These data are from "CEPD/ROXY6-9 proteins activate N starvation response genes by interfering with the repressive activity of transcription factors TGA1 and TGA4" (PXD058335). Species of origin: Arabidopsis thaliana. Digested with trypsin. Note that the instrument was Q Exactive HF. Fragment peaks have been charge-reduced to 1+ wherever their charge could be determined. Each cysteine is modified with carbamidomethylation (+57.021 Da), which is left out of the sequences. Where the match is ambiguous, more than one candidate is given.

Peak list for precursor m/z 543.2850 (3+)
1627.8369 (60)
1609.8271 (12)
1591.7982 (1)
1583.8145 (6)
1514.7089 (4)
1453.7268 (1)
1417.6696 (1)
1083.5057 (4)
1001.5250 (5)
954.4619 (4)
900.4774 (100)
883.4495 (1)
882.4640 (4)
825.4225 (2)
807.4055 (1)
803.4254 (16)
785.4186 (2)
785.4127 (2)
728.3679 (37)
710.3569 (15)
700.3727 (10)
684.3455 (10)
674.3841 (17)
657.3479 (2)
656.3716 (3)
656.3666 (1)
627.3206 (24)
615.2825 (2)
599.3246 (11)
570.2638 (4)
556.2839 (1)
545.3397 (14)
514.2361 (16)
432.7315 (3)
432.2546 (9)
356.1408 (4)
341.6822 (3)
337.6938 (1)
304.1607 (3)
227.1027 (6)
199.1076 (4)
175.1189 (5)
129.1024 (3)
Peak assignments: {"y(1) +R": 175.1189, "y(2) +E": 304.1607, "y(3) +K": 432.2546, "y(4) +L": 545.3397, "y(5) +E": 674.3841, "y(5)²⁺": 337.6938, "y(6) +E": 803.4254, "y(7) +P": 900.4774, "y(8) +T": 1001.5250, "b(5)": 514.2361, "b(6) +L": 627.3206, "b(7) +T": 728.3679, "b(8) +P": 825.4225, "b(9) +E": 954.4619, "b(10) +E": 1083.5057, "b(13) +LKE": 1453.7268, "y(5)-H2O": 656.3716, "y(6)-H2O": 785.4127, "y(7)-H2O": 882.4640, "y(7)-NH3": 883.4495, "b(7)-H2O": 710.3569, "b(8)-H2O": 807.4055, "a(6)": 599.3246, "a(7)": 700.3727, "precursor": 1627.8369, "internal TP": 199.1076, "internal PE": 227.1027}
Top hit: ANRGDLTPEELKER - 99%
Modified residues: none; Chemical formula: C67H114N22O25; Precursor error: +0.4 ppm; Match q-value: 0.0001; Neutral mass: 1626.833 Da